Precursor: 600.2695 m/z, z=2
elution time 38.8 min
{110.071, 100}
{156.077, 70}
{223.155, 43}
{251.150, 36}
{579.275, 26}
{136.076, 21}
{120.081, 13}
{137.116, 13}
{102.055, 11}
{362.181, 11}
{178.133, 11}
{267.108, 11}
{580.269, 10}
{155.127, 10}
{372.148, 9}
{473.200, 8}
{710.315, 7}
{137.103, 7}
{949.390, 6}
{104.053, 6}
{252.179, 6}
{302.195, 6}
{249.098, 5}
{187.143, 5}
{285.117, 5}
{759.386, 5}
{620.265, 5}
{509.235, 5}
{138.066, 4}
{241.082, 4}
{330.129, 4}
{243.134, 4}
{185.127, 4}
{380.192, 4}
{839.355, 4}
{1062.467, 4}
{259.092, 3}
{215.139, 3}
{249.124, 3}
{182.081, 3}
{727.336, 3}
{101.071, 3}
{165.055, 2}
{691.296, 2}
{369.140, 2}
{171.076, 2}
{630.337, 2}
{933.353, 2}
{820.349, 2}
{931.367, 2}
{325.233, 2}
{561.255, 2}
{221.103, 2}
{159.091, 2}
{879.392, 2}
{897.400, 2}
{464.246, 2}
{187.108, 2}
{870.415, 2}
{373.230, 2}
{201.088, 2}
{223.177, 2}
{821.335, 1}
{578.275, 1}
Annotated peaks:
* 156.08 = y_1
* 285.12 = y_2
* 372.15 = y_3
* 473.20 = y_4
* 620.27 = y_5
* 691.30 = y_6
* 820.35 = y_7
* 949.39 = y_8
* 1062.47 = y_9
* 251.15 = b_2
* 380.19 = b_3
* 509.24 = b_4
* 580.27 = b_5
* 727.34 = b_6
* 138.07 = y_1-H2O
* 267.11 = y_2-H2O
* 931.37 = y_8-H2O
* 362.18 = b_3-H2O
* 897.40 = b_8-H2O
* 223.16 = a_2
* 201.09 = internal EA
* 215.14 = internal LE-CO
* 241.08 = internal EE-H2O
* 243.13 = internal LE
* 249.12 = internal FT
* 259.09 = internal EE
* 330.13 = internal EEA
* 102.06 = imm E
* 110.07 = imm H
* 120.08 = imm F
Hits: {"HLEEAFTSEH": 0.99}
Modified residues: none
Chemical formula: C52H74N14O19
Precursor error: -0.8 ppm
Cleavages seen: 9 of 9
Source protein: Dolichyl-diphosphooligosaccharide--protein glycosyltransferase subunit STT3B (STT3B, Q8TCJ2)
Order not fixed by the main ion series: none

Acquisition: Sample origin: Homo sapiens. For these spectra the fragmentation method was HCD.